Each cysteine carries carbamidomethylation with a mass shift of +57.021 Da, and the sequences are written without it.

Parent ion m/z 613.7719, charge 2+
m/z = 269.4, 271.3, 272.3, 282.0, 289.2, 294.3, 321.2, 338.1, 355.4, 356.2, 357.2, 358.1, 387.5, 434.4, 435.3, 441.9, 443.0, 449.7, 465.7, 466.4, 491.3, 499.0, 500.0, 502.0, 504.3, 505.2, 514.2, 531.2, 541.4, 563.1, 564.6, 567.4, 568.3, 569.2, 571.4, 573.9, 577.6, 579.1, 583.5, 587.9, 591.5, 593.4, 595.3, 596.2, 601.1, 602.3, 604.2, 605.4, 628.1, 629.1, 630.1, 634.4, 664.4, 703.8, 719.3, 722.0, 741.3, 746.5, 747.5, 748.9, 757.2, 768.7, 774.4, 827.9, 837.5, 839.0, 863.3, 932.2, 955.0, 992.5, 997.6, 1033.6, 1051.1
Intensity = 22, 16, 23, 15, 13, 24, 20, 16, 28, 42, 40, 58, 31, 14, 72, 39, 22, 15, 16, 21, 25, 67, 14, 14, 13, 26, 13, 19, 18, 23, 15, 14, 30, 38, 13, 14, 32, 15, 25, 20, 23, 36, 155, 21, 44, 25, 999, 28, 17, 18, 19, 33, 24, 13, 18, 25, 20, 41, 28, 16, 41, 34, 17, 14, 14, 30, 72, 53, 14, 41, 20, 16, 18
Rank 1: FSENDAGAYPR (prob. 90%)
Modified residues: none
Chemical formula: C53H75N15O19
Theoretical neutral mass: 1225.5364 Da
Precursor error: -5.8 ppm
Share of listed intensity explained: 8%
Bonds covered: 5 of 10
Neutral mass: 1225.529 Da
Labelled peaks:
272.3	y2
435.3	y3
634.4	y6
992.5	y9
593.4	b5
664.4	b6

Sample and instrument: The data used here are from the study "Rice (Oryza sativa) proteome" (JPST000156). Sample species: Oryza sativa. Sample conditions: material: undifferentiated cultured cells; extract: tryptic digest; fraction: IEF fraction 1. Enzymatic digestion was performed using trypsin. Instrument: LTQ Orbitrap. Low-resolution MS/MS; allow 0.5 m/z on fragment masses.